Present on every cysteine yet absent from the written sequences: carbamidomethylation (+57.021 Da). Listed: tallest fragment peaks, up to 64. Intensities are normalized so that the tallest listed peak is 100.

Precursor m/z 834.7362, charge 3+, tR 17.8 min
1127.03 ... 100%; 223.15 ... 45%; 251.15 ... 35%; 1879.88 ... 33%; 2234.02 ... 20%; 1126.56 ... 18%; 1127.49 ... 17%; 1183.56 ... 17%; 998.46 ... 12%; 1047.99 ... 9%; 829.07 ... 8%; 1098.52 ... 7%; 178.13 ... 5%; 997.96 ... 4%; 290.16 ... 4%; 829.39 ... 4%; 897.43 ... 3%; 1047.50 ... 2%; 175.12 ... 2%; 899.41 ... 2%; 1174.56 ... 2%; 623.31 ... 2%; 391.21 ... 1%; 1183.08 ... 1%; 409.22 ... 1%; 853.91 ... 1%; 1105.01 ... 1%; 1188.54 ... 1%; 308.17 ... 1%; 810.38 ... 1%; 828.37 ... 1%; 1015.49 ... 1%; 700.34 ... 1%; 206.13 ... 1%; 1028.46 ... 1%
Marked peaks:
175.12  y1+
223.15  a2+
251.15  b2+
290.16  b3-H2O+
308.17  b3+
391.21  b4-H2O+
409.22  b4+
623.31  b6+
700.34  y6-NH3+
829.07  p-NH3+++
997.96  y20++
1015.49  y9-NH3+
1047.50  y21++
1174.56  y24-NH3++
1183.08  y24++
1879.88  y19+
2234.02  y23-H2O+
Leading candidate: HIGTVDSSSAAASSQAESVSNQGRR (confidence 90%)
Modifications: none; Elemental formula: C98H164N36O41; Precursor mass error: +0.5 ppm; Explained intensity: 45%; Species: Sordaria macrospora; Observed mass: 2501.187 Da

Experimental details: Source organism: Sordaria macrospora. Conditions of this sample: strain: R19027 (wild type); genotype: wild type; genome: PRJNA391581; material: mycelium; time: 7 days; medium: BMM liquid medium; method: trypsin digestion, pH 8. Digestion was done with trypsin.